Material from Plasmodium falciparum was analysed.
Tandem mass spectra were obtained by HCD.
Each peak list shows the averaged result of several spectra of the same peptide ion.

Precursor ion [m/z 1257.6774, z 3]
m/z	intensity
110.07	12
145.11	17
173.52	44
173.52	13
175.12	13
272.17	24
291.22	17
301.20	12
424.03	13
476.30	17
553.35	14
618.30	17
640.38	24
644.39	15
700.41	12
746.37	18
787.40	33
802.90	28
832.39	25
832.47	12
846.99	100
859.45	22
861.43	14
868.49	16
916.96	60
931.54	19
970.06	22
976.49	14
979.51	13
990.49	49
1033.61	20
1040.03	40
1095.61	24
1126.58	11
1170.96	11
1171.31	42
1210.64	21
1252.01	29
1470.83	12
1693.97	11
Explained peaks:
- y1 +R, 175.12
- y2 +P, 272.17
- y5 +PAI, 553.35
- y6 +S, 640.38
- y8 +VE, 868.49
- y10 +QV, 1095.61
- y11 +D, 1210.64
- y14++ +PK[iTRAQ4plex]L, 846.99
- y16++ +FV, 970.06
- y28+++, 1171.31
- b4, 618.30
- b6 +VD, 832.39
- b10++, 746.37
- b11++ +L, 802.90
- b12++ +L, 859.45
- b13++ +D, 916.96
- b14++ +F, 990.49
- b15++ +V, 1040.03
- prec-NH3+++, 1252.01
- intact tag, 145.11
Candidate peptides:
1. [iTRAQ4plex]-DSRDVDEEK[iTRAQ4plex]ELLDFVPK[iTRAQ4plex]LDQVVESPAIPR: 99%
Mods: an iTRAQ 4-plex tag on the N-terminus, an iTRAQ 4-plex tag on K9 and an iTRAQ 4-plex tag on K17
Elemental formula: C158[13C]9H272N41[15N]3O54
Bond coverage: 16 of 28